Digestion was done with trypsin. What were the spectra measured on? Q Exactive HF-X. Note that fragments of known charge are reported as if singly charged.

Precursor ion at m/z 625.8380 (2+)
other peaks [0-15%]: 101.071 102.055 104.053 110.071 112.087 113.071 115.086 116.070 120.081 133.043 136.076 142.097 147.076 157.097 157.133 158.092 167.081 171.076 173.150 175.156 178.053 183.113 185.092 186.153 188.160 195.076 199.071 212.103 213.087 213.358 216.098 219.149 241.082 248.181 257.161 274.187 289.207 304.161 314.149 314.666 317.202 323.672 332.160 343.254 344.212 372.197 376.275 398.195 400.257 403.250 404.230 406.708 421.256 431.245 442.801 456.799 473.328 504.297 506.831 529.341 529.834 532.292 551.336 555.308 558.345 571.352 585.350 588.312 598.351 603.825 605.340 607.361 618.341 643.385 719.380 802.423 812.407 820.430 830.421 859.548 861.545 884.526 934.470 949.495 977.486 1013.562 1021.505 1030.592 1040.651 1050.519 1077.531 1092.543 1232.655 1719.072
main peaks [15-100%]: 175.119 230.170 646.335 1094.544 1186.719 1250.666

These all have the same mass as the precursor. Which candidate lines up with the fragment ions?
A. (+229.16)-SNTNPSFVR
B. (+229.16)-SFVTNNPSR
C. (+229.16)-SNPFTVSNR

A

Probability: 99%
Explained peaks: 112.087 [R-NH3 immonium], 120.081 [F immonium], 158.092 [y1-NH3], 175.119 [y1], 230.170 [intact tag], 257.161 [y2-NH3], 274.187 [y2], 289.207 [a1], 314.149 [internal-PSF-H2O], 317.202 [b1], 332.160 [internal-PSF], 403.250 [a2], 404.230 [y3-NH3], 421.256 [y3], 431.245 [b2], 504.297 [a3], 532.292 [b3], 588.312 [y5-NH3], 605.340 [y5], 618.341 [a4], 646.335 [b4], 719.380 [y6], 802.423 [y7-H2O], 812.407 [b6-H2O], 820.430 [y7], 830.421 [b6], 934.470 [y8], 949.495 [a7], 977.486 [b7], 1250.666 [parent]